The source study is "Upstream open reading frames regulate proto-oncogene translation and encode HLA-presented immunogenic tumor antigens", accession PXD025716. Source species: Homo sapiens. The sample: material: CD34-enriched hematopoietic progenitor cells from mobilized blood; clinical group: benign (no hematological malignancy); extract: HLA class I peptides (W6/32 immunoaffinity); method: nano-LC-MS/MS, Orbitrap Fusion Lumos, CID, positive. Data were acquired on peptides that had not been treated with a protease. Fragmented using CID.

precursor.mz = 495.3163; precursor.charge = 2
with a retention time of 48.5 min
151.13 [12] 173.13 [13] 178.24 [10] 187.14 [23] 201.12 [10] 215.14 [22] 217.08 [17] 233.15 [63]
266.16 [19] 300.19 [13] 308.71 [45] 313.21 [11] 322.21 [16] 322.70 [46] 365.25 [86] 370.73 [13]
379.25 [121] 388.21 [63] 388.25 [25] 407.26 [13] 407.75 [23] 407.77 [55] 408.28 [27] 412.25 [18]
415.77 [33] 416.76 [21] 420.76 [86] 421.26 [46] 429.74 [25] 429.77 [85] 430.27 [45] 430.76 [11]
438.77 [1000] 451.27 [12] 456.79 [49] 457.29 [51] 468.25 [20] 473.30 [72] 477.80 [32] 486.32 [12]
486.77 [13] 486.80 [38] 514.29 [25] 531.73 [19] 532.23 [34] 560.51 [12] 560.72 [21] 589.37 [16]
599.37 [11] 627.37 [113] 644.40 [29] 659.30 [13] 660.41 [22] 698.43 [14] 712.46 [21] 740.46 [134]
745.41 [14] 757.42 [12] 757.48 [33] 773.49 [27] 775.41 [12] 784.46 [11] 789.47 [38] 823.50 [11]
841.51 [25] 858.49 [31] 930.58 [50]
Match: RRAFIITI
Assignment confidence: likely, 70%
Other possibilities: RRAFIITL, unlikely, 25%
Observed mass: 988.618 Da
Labelled peaks, taking the likeliest candidate: 215.14 = y2-H2O; 233.15 = y2; 266.16 = b4^2+; 313.21 = b2; 322.70 = b5^2+; 370.73 = b6-NH3^2+; 379.25 = b6^2+; 420.76 = b7-H2O^2+; 429.77 = b7^2+; 486.80 = p-NH3^2+; 514.29 = b4-NH3; 627.37 = b5-NH3; 644.40 = b5; 740.46 = b6-NH3; 757.48 = b6; 841.51 = b7-NH3